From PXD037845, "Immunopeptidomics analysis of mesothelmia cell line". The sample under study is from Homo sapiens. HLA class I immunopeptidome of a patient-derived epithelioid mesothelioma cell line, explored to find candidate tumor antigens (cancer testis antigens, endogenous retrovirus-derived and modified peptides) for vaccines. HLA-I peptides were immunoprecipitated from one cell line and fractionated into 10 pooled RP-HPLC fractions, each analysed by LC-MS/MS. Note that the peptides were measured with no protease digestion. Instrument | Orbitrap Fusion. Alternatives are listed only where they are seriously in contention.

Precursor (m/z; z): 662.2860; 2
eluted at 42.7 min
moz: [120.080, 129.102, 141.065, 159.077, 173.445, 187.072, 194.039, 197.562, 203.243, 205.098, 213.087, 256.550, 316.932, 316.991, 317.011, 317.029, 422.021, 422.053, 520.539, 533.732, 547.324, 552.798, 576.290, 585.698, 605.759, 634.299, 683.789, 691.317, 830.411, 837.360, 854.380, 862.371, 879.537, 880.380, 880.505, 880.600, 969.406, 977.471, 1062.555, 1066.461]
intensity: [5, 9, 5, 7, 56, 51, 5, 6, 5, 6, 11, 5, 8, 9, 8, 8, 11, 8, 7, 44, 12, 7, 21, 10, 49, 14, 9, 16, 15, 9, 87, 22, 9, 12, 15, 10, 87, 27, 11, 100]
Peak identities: 205.098 (y_1+) | 576.290 (y_4+) | 691.317 (y_5+) | 854.380 (y_6+) | 969.406 (y_7+) | 1066.461 (y_8+) | 533.732 (y_8++) | 187.072 (b_2+) | 837.360 (y_6-NH3+) | 159.077 (a_2+) | 213.087 (int(PD))
Interpretation: GEAPDYDRSQW 0.99
Mods: none
Formula: C57H78N16O21
Calculated mass: 1322.5527 Da
Explained intensity: 54%
Bonds covered: 7 of 10
From protein: Glutathione S-transferase Mu 3 (GSTM3, P21266)
Taxon: Homo sapiens
Order not fixed by the main ion series: G1-E2, R8-Q10